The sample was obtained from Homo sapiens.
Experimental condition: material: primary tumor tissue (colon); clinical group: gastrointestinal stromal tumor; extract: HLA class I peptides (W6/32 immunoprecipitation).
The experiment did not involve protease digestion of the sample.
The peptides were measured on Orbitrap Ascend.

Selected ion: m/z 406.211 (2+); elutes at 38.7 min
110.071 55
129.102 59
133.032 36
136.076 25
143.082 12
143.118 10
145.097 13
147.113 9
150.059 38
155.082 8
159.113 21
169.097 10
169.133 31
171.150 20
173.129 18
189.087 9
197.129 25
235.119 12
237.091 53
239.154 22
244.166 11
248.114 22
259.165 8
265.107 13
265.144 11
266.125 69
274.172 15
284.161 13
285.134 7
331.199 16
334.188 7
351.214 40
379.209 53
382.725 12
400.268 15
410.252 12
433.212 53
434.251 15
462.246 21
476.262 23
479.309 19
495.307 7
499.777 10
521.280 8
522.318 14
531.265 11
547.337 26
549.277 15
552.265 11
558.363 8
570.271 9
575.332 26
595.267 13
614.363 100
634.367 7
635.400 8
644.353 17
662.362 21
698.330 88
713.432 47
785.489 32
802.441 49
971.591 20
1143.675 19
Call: IGAHPVSM
Conf.: 99%
Chemical formula: C35H58N10O10S; Monoisotopic mass: 810.4058 Da; Share of listed intensity explained: 41%; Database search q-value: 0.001; Protein match: Protein FAM168A (FAM168A, Q92567); Residues: 219-226; Organism: Homo sapiens; Observed mass: 810.407 Da; Order not fixed by the main ion series: G2-A3
Assigned peaks:
imm H 110.071
a2 143.118
y1 150.059
y2 237.091
internal GAH 266.125
internal PVS 284.161
internal HPV 334.188
a4 351.214
b4 379.209
y4 433.212
b5 476.262
a6 547.337
y5-18 552.265
y5 570.271
b6 575.332
a7 634.367
b7-18 644.353
b7 662.362
y7 698.330
Likely interfering peptide: ATASVNLKVSPK/3 at m/z 405.58, with y1 147.113, y2 244.166, y3 331.199, y5 558.363, y7 785.489, y9 971.591, y11 1143.675